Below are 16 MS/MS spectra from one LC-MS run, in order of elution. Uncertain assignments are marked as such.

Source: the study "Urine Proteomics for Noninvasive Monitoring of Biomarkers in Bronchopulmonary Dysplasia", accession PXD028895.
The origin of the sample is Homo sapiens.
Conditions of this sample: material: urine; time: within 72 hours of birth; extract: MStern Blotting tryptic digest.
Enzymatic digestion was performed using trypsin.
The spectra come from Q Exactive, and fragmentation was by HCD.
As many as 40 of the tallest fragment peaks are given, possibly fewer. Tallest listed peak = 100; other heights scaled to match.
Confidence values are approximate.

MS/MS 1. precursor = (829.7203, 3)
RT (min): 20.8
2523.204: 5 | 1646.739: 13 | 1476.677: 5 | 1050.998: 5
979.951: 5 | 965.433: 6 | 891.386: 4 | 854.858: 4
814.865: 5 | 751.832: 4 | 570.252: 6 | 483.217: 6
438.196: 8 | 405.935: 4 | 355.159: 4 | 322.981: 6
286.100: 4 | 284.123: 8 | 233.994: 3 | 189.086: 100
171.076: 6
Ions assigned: b2+ at 189.086, b2-H2O+ at 171.076
Best match: STSTQKDSPLNDM(+15.99)IQSNDLC(+57.02)SK with an M+2 precursor - long shot; alternatively STSTQKDSP(+15.99)LNDMIQSNDLC(+57.02)SK with an M+2 precursor - long shot
These differ only in where the modification sits.
Neutral mass: 2486.139 Da (M+2 peak)

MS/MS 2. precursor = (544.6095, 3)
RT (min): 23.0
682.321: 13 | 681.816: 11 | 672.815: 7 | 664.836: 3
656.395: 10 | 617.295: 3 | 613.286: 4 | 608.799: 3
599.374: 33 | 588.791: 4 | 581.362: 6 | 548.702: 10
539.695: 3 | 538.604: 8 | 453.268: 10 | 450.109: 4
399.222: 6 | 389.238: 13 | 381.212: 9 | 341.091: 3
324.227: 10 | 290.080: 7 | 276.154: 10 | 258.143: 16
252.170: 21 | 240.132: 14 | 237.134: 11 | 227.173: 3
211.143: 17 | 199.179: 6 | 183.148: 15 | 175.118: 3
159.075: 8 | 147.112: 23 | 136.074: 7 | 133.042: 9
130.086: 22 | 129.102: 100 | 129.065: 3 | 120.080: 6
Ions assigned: y1+ at 147.112, y2+ at 276.154, y3+ at 389.238, y5+ at 599.374, b2+ at 258.143, y1-H2O+ at 129.102, y1-NH3+ at 130.086, y5-H2O+ at 581.362, b2-H2O+ at 240.132, b10-H2O++ at 613.286, precursor-H2O+++ at 538.604, int. PII at 324.227, int. PIIT(+27.99) at 453.268, immonium C(cam) at 133.042
Best match: KELEQMC(+57.02)NPIIT(+27.99)K - toss-up
Neutral mass: 1630.807 Da

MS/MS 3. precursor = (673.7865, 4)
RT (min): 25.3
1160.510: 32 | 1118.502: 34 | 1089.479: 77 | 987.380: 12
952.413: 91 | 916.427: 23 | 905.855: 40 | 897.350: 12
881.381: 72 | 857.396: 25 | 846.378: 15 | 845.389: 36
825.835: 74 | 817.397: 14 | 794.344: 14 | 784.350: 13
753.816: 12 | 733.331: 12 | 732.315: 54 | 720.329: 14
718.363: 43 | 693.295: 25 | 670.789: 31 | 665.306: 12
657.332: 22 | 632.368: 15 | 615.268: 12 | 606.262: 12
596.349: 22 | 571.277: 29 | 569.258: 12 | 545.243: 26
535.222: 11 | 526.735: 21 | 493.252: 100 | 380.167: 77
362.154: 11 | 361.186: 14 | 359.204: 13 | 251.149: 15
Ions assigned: no ion series assigned
Best match: none found
Neutral mass: 2691.117 Da

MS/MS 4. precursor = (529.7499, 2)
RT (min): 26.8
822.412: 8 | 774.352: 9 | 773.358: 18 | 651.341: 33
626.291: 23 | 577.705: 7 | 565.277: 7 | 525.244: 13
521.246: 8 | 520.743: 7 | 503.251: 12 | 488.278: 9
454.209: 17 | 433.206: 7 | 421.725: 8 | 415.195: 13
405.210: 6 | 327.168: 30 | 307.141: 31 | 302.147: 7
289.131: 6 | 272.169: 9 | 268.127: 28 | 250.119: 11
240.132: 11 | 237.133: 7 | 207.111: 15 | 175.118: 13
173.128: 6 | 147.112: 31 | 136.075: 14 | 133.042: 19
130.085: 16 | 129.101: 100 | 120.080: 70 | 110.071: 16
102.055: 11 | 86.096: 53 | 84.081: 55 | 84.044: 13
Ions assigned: y1+ at 147.112, y2+ at 307.141, y3+ at 454.209, y4+ at 525.244, y5+ at 626.291, y6+ at 773.358, b3+ at 433.206, y1-H2O+ at 129.101, y1-NH3+ at 130.085, y2-H2O+ at 289.131, b2-H2O+ at 268.127, b3-H2O+ at 415.195, a3+ at 405.210, precursor-H2O++ at 520.743, immonium E-H2O at 84.044, immonium K-NH3 at 84.081, immonium E at 102.055, immonium F at 120.080, immonium C(cam) at 133.042, precursor-H2O++ isotope at 521.246
Best match: (+27.99)-EKFTAFC(+57.02)K - likely; alternatively EK(+27.99)FTAFC(+57.02)K - long shot
These differ only in where the modification sits.
From protein: Prostaglandin-H2 D-isomerase (PTGDS, P41222); Taxon: Homo sapiens; Neutral mass: 1057.485 Da

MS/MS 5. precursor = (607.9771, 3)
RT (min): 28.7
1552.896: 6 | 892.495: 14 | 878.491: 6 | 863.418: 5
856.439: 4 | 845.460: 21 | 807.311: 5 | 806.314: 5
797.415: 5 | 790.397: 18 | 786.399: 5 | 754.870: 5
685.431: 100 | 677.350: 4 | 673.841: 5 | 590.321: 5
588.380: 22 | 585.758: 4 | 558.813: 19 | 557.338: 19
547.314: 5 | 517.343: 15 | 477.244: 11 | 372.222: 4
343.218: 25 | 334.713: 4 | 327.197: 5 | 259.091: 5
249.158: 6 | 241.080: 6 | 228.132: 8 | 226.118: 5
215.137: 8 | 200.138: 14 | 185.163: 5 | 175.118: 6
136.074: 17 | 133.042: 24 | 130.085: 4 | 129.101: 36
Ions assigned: y4+ at 517.343, y5+ at 588.380, y6+ at 685.431, y6++ at 343.218, y7+ at 845.460, y12++ at 754.870, y13++ at 790.397, b4+ at 477.244, b5+ at 590.321, y1-H2O+ at 129.101, y1-NH3+ at 130.085, y3-NH3++ at 200.138, b2-NH3+ at 226.118, int. TL at 215.137, int. EE-H2O at 241.080, int. EE at 259.091, immonium C(cam) at 133.042, immonium Y at 136.074
Best match: (+43.01)-AKAYLEEEC(+57.02)PATLRK - very likely
Error: +0.2 ppm; Explained intensity: 69%; Backbone bonds with an ion: 8 of 14; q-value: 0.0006; From protein: Zinc-alpha-2-glycoprotein (AZGP1, P25311); Taxon: Homo sapiens; Neutral mass: 1820.909 Da

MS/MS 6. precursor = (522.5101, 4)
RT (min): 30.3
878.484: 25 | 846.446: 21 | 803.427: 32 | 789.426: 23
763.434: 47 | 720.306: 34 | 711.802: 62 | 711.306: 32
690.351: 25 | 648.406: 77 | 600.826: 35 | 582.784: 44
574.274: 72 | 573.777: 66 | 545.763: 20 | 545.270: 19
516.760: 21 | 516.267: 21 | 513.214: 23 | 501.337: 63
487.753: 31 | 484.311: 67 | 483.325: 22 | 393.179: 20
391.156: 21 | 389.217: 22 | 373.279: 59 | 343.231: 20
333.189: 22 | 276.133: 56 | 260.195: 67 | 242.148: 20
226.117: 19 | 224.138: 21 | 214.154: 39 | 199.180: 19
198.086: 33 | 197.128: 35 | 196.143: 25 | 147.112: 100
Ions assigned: y1+ at 147.112, y2+ at 260.195, y3+ at 373.279, y4+ at 501.337, y5+ at 648.406, y6+ at 763.434, b2+ at 242.148, b10++ at 582.784, b12++ at 720.306, y4-H2O+ at 483.325, y4-NH3+ at 484.311, b2-H2O+ at 224.138, b6-NH3+ at 690.351, b7-NH3+ at 789.426, b8-H2O++ at 487.753, b9-H2O++ at 516.267, b9-NH3++ at 516.760, b10-H2O++ at 573.777, b10-NH3++ at 574.274, b12-H2O++ at 711.306, b12-NH3++ at 711.802, a2+ at 214.154, int. FQ at 276.133, int. FQL at 389.217, int. DFQ at 391.156
Best match: QLKEHAVE(+57.02)GDC(+57.02)DFQLLK - long shot; alternatively QLKEHAVEGD(+57.02)C(+57.02)DFQLLK - long shot; alternatively QLKEH(+57.02)AVEGDC(+57.02)DFQLLK - long shot; alternatively QLKE(+57.02)HAVEGDC(+57.02)DFQLLK - long shot
These differ only in where the modification sits.
Neutral mass: 2086.011 Da

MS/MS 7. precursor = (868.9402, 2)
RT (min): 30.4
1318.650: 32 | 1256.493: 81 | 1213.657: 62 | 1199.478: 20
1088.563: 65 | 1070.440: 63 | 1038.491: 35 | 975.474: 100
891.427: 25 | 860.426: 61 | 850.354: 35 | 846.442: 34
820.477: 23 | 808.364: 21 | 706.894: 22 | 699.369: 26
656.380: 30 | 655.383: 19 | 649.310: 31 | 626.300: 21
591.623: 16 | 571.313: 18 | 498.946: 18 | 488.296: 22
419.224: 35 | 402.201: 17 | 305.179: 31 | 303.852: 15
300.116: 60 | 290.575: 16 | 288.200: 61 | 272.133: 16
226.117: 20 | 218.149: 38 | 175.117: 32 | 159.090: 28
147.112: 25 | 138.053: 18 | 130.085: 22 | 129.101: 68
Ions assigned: y1+ at 147.112, y2+ at 218.149, y3+ at 305.179, y4+ at 419.224, y6+ at 649.310, y8+ at 891.427, y9+ at 1038.491, b6+ at 699.369, b7+ at 846.442, b8+ at 975.474, b9+ at 1088.563, b11+ at 1318.650, y1-H2O+ at 129.101, y1-NH3+ at 130.085, y4-NH3+ at 402.201, precursor-NH3++ at 860.426
Best match: SREVQVFEITENSAK - near certain
Error: -4.7 ppm; Explained intensity: 47%; Backbone bonds with an ion: 8 of 14; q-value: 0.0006; From protein: Collagen alpha-3(VI) chain (COL6A3, P12111); Taxon: Homo sapiens; Neutral mass: 1735.866 Da

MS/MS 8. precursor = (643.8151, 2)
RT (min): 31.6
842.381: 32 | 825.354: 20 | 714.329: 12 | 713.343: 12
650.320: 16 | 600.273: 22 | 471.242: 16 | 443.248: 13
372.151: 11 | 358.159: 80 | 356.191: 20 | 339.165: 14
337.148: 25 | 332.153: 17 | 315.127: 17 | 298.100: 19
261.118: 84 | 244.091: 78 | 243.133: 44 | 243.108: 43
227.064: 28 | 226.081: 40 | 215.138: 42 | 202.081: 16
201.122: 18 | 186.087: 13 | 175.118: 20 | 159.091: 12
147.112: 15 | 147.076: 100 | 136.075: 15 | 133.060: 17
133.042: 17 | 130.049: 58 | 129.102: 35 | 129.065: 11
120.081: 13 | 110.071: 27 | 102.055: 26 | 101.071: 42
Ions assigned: y1+ at 147.076, y2+ at 261.118, y3+ at 332.153, b2+ at 243.133, b3+ at 358.159, b4+ at 471.242, b6+ at 714.329, b7+ at 842.381, y1-H2O+ at 129.065, y1-NH3+ at 130.049, y2-H2O+ at 243.108, y2-NH3+ at 244.091, y3-NH3+ at 315.127, b7-NH3+ at 825.354, a2+ at 215.138, a4+ at 443.248, int. AN at 186.087, int. NQL at 356.191, int. ENQ at 372.151, immonium Q at 101.071, immonium E at 102.055
Best match: LEDLENQLANQ - near certain
Error: +0.5 ppm; Explained intensity: 67%; Backbone bonds with an ion: 8 of 10; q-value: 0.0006; From protein: Matrilin-4 (MATN4, O95460); Taxon: Homo sapiens; Neutral mass: 1285.616 Da

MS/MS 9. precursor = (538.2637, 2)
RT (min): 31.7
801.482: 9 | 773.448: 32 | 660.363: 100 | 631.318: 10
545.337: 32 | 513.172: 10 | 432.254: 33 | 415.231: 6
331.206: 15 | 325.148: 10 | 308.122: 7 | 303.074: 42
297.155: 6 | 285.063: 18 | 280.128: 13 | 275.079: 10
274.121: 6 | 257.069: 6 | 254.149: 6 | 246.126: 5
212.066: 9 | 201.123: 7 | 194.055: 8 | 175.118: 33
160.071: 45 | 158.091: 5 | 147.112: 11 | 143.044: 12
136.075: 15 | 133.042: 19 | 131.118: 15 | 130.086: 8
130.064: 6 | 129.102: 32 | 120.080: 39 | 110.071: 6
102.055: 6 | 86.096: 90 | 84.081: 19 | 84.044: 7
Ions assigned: y1+ at 175.118, y3+ at 331.206, y4+ at 432.254, y5+ at 545.337, y6+ at 660.363, y7+ at 773.448, b1+ at 143.044, b2+ at 303.074, y1-NH3+ at 158.091, y4-NH3+ at 415.231, b2-H2O+ at 285.063, b4-H2O+ at 513.172, a2+ at 275.079, int. C(+57.02)I-CO at 246.126, int. C(+57.02)I at 274.121, immonium L/I at 86.096, immonium C(cam) at 133.042
Best match: (+27.99)-NC(+57.02)IDITGVR - very likely
Error: +0.0 ppm; Explained intensity: 61%; Backbone bonds with an ion: 7 of 8; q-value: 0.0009; From protein: Vesicular integral-membrane protein VIP36 (LMAN2, Q12907); Taxon: Homo sapiens; Neutral mass: 1074.513 Da

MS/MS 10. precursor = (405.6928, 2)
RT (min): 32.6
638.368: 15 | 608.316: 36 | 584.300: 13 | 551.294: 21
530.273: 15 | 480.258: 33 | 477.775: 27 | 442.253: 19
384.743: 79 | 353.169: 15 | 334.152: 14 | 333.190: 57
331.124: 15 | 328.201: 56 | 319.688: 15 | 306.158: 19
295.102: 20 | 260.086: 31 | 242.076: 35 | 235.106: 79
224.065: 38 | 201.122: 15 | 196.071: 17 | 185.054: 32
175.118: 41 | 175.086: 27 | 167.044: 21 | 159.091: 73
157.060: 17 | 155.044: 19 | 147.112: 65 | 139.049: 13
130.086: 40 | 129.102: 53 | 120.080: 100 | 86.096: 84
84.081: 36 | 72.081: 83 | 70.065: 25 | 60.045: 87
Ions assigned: y1+ at 147.112, y2+ at 333.190, y3+ at 480.258, y4+ at 551.294, y5+ at 608.316, b3+ at 260.086, b4+ at 331.124, y1-H2O+ at 129.102, y1-NH3+ at 130.086, b2-H2O+ at 185.054, b3-H2O+ at 242.076, immonium S at 60.045, immonium K-NH3 at 84.081, immonium F at 120.080, immonium W at 159.091
Best match: (+27.99)-SSGAFWK - likely
Neutral mass: 809.371 Da

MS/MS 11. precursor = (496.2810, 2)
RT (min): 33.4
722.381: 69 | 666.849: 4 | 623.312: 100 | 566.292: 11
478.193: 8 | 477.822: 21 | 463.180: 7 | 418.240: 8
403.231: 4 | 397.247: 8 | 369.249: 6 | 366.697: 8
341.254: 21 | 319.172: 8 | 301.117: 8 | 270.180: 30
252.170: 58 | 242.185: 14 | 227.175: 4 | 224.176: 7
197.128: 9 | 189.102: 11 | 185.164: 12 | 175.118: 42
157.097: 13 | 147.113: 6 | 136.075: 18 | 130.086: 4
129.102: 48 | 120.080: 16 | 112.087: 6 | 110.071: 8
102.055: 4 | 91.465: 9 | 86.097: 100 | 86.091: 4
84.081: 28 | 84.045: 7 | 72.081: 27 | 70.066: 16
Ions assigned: y1+ at 175.118, y3+ at 403.231, y4+ at 566.292, y5+ at 623.312, y6+ at 722.381, y7++ at 418.240, b1+ at 157.097, b2+ at 270.180, b3+ at 369.249, b2-H2O+ at 252.170, a1+ at 129.102, a2+ at 242.185, a3+ at 341.254, immonium V at 72.081, immonium K-NH3 at 84.081, immonium L/I at 86.097, immonium R-NH3 at 112.087, immonium Y at 136.075
Best match: (+27.99)-KLVGYLDR - likely; alternatively K(+27.99)LVGYLDR - long shot
These differ only in where the modification sits.
Neutral mass: 990.547 Da

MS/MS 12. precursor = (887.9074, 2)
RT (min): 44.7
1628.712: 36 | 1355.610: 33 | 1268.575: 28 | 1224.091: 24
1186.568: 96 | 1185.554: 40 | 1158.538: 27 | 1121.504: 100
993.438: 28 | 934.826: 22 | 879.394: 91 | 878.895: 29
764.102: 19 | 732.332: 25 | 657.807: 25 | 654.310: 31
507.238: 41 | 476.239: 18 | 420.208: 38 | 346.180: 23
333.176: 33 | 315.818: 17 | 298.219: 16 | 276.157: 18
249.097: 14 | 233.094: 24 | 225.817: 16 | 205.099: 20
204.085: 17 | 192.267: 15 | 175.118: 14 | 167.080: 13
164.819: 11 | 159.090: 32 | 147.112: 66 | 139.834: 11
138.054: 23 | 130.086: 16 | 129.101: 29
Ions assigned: y1+ at 147.112, y2+ at 276.157, y3+ at 333.176, y4+ at 420.208, y5+ at 507.238, y6+ at 654.310, y11++ at 657.807, b3+ at 346.180, b6+ at 732.332, b7+ at 879.394, b8+ at 993.438, b9+ at 1121.504, b10+ at 1268.575, b11+ at 1355.610, b14+ at 1628.712, y1-H2O+ at 129.101, y1-NH3+ at 130.086, precursor-H2O++ at 878.895
Best match: (+27.99)-FLGDRDFNQFSSGEK - very likely
Error: +2.5 ppm; Explained intensity: 59%; Backbone bonds with an ion: 11 of 14; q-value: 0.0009; From protein: Alpha-fetoprotein (AFP, P02771); Taxon: Homo sapiens; Neutral mass: 1773.800 Da

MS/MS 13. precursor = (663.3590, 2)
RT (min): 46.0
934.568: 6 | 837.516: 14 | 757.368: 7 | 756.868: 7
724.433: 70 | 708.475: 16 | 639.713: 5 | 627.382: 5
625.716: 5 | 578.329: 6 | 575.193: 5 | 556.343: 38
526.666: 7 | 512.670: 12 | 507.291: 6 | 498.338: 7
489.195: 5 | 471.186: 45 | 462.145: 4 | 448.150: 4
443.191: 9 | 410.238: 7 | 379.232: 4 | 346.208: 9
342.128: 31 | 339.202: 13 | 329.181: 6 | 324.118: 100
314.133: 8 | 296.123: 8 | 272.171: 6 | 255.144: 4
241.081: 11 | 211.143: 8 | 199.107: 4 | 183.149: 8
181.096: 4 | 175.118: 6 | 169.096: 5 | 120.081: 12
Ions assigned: y3+ at 346.208, y5+ at 556.343, y6+ at 627.382, y7+ at 724.433, y8+ at 837.516, b2+ at 241.081, b3+ at 342.128, b4+ at 489.195, y3-NH3+ at 329.181, b3-H2O+ at 324.118, b4-H2O+ at 471.186, a3+ at 314.133, int. PA at 169.096, int. PT-H2O at 181.096, int. IP-CO at 183.149, int. PT at 199.107, int. IP at 211.143, int. PIQ at 339.202, int. IPAP at 379.232, int. APIQ at 410.238, int. PAPIQ at 507.291, int. PAPIQA at 578.329, immonium F at 120.081
Best match: (+27.99)-DPTFIPAPIQAK - very likely
Error: +0.6 ppm; Explained intensity: 78%; Backbone bonds with an ion: 7 of 11; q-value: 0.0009; From protein: Angiotensinogen (AGT, P01019); Taxon: Homo sapiens; Neutral mass: 1324.703 Da

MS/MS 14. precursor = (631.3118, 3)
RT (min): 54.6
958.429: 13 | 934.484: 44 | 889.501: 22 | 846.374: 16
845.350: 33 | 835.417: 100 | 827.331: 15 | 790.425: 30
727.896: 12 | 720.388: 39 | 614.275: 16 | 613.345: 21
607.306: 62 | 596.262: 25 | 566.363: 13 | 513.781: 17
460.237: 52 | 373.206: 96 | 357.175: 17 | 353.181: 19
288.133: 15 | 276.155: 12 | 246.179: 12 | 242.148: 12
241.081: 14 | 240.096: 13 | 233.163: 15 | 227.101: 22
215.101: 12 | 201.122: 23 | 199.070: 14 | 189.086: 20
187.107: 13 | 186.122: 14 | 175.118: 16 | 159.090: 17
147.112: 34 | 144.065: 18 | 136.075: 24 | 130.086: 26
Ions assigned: no ion series assigned
Best match: none found
Neutral mass: 1890.914 Da

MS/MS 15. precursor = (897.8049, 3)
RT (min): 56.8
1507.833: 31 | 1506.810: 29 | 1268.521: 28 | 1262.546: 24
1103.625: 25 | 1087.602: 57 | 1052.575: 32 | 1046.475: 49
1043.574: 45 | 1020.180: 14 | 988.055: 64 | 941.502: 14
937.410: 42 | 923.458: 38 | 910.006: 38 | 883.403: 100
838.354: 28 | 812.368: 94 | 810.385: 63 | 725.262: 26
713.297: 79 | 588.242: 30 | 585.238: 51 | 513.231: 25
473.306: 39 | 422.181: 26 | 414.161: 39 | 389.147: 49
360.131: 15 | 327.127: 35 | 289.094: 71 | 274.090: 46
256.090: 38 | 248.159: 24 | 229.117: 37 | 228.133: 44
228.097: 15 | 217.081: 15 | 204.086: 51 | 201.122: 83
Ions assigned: y4+ at 473.306, y9+ at 1103.625, y12+ at 1507.833, y18++ at 1052.575, b2+ at 229.117, b3+ at 389.147, b5+ at 588.242, y18-H2O++ at 1043.574, a2+ at 201.122, int. GVA at 228.133, int. C(+57.02)QA at 360.131
Best match: DLC(+57.02)QAQGVALQT(+27.99)M(+15.99)KQEFLINLVK - long shot
Neutral mass: 2690.393 Da

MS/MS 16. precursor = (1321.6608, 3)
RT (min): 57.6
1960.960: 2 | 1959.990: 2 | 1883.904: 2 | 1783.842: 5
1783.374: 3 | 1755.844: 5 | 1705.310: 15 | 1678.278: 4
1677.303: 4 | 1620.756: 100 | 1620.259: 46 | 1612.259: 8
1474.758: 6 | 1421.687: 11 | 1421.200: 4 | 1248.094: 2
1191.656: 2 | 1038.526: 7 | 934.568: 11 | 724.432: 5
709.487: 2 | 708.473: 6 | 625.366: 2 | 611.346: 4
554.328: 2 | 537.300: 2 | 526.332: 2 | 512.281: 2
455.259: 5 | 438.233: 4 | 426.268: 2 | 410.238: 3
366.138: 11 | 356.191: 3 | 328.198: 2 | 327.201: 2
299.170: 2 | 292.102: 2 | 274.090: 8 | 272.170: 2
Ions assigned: y2+ at 272.170, y6+ at 708.473, y8+ at 934.568, y10+ at 1191.656, y18++ at 1038.526, y25++ at 1421.200, y28++ at 1620.259, y30++ at 1705.310, y32++ at 1783.374, b5+ at 455.259, b6+ at 554.328, b7+ at 611.346, b8+ at 724.432, b5-NH3+ at 438.233, b6-NH3+ at 537.300, b17-NH3+ at 1755.844, a6+ at 526.332, int. VAQ at 299.170, int. GVGI at 327.201, int. VAQG at 356.191, y28++ isotope at 1620.756
Best match: VVAQGVGIPE(+57.02)DSIFTMADRGEC(+57.02)VPGEQEPEPILIPR - long shot; alternatively VVAQGVGIPED(+57.02)SIFTMADRGEC(+57.02)VPGEQEPEPILIPR - long shot
These differ only in where the modification sits.
Neutral mass: 3961.961 Da